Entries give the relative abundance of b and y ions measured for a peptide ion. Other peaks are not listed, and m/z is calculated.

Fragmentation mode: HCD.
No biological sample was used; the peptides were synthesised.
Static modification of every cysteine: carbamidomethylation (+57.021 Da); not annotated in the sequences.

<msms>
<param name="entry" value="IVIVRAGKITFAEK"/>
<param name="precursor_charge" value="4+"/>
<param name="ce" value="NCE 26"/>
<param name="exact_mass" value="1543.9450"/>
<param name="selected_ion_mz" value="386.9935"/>
<mz>837.567 708.393 666.904 610.362 595.309 560.827 494.261 482.777 477.961 444.938 419.287 407.243 354.700 347.193 298.158 276.155 213.160 147.113</mz>
<rel_int>1 7 23 51 26 5 11 1 66 100 6 5 2 7 2 4 15 12</rel_int>
<ann>"b8" "y6" "y12 2+" "y11 2+" "y5" "y10 2+" "y4" "y9 2+" "y13 3+" "y12 3+" "b8 2+" "y11 3+" "y6 2+" "y3" "y5 2+" "y2" "b2" "y1"</ann>
</msms>

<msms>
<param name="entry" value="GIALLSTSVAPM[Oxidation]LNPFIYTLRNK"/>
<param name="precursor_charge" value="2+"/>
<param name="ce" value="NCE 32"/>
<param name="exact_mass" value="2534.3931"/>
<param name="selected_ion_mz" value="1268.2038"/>
<mz>1981.057 1880.010 1792.978 1693.909 1622.872 1378.784 1265.700 1183.151 1151.657 1034.548 913.535 907.536 847.458 811.940 794.452 743.430 656.398 631.389 555.350 530.341 468.318 417.257 355.234 242.150 171.113</mz>
<rel_int>10 7 9 53 99 8 26 6 83 6 12 17 11 11 71 9 8 30 27 9 29 11 100 92 11</rel_int>
<ann>"y17" "y16" "y15" "y14" "y13" "y11" "y10" "y21 2+" "y9" "y18 2+" "b10" "y7" "y14 2+" "y13 2+" "y6" "b8" "b7" "y5" "b6" "y4" "b5" "y3" "b4" "b3" "b2"</ann>
</msms>

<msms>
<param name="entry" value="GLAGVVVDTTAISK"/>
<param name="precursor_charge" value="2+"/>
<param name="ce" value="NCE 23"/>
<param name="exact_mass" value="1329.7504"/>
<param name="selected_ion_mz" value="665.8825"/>
<mz>1184.652 1160.652 1097.620 1089.615 1032.594 984.536 933.525 913.499 834.457 812.451 735.388 711.404 637.372 620.361 596.377 580.830 545.311 519.314 516.800 497.308 467.266 418.266 417.732 398.240 347.229 299.171 242.150 234.145 171.113 147.113</mz>
<rel_int>1 8 2 19 9 1 100 1 62 1 28 2 1 7 9 14 2 3 2 30 3 5 1 62 4 22 15 13 18 2</rel_int>
<ann>"b13" "y12" "b12" "y11" "y10" "b11" "y9" "b10" "y8" "b9" "y7" "b8" "y13 2+" "y6" "b7" "y12 2+" "y11 2+" "y5" "y10 2+" "b6" "y9 2+" "y4" "y8 2+" "b5" "y3" "b4" "b3" "y2" "b2" "y1"</ann>
</msms>

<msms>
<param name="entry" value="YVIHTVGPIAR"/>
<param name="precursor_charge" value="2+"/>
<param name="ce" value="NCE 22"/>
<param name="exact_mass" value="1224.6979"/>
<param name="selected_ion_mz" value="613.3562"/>
<mz>963.573 850.489 770.420 713.430 614.330 612.383 482.290 456.293 425.748 376.223 263.139 246.156 175.119</mz>
<rel_int>11 34 10 91 22 43 82 14 100 11 33 9 26</rel_int>
<ann>"y9" "y8" "b7" "y7" "b5" "y6" "y9 2+" "y4" "y8 2+" "b3" "b2" "y2" "y1"</ann>
</msms>

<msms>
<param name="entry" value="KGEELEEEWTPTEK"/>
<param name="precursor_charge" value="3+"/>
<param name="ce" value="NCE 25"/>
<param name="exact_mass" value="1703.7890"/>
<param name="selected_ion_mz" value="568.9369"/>
<mz>1231.548 1130.500 1019.468 944.421 890.425 815.378 761.383 686.336 616.278 575.304 565.754 557.293 510.238 474.256 472.714 445.716 444.209 408.193 381.195 377.203 343.671 315.166 279.150 276.155 237.632 147.113</mz>
<rel_int>4 11 11 71 23 61 79 59 6 79 9 53 1 100 3 1 16 4 18 6 5 3 3 4 12 4</rel_int>
<ann>"b10" "b9" "y8" "b8" "y7" "b7" "y6" "b6" "b10 2+" "y5" "b9 2+" "b5" "y8 2+" "y4" "b8 2+" "y7 2+" "b4" "b7 2+" "y6 2+" "y3" "b6 2+" "b3" "b5 2+" "y2" "y4 2+" "y1"</ann>
</msms>

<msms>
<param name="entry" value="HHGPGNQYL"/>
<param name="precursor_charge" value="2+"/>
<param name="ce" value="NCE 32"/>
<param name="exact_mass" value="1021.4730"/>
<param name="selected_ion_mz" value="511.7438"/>
<mz>891.386 748.362 728.322 600.264 486.221 446.196 364.665 332.147 300.635 295.165 275.125 243.614 132.102</mz>
<rel_int>9 1 88 38 9 10 100 14 44 27 46 3 14</rel_int>
<ann>"b8" "y7" "b7" "b6" "b5" "b8 2+" "b7 2+" "b3" "b6 2+" "y2" "b2" "b5 2+" "y1"</ann>
</msms>

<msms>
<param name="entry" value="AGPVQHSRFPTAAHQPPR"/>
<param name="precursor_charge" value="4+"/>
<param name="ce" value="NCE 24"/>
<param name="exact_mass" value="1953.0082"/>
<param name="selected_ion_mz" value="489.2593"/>
<mz>815.422 793.403 751.392 729.373 660.844 628.331 625.325 609.324 590.305 576.973 561.296 543.950 539.283 529.271 501.264 497.283 490.757 487.762 486.585 455.578 453.246 439.236 388.712 369.224 325.510 325.187 317.675 272.172 226.119 185.116 175.119 129.066</mz>
<rel_int>4 3 4 21 20 44 11 100 8 33 7 40 4 30 24 20 4 9 27 10 24 3 3 55 3 6 8 3 8 4 6 16</rel_int>
<ann>"y14 2+" "b15 2+" "y13 2+" "b14 2+" "b13 2+" "y17 3+" "b12 2+" "y16 3+" "b6" "y15 3+" "y10 2+" "y14 3+" "b10 2+" "b15 3+" "y13 3+" "y4" "b9 2+" "y9 2+" "b14 3+" "y12 3+" "b5" "y8 2+" "y7 2+" "y3" "y9 3+" "b4" "y5 2+" "y2" "b3" "y3 2+" "y1" "b2"</ann>
</msms>

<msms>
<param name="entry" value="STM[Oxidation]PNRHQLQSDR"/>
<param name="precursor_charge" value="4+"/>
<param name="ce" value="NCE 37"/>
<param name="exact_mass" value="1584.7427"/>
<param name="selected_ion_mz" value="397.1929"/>
<mz>883.438 746.379 625.821 618.321 577.295 520.273 505.237 377.178 290.146 189.087 175.119</mz>
<rel_int>21 17 71 30 44 15 50 60 17 10 100</rel_int>
<ann>"y7" "y6" "y10 2+" "y5" "y9 2+" "y8 2+" "y4" "y3" "y2" "b2" "y1"</ann>
</msms>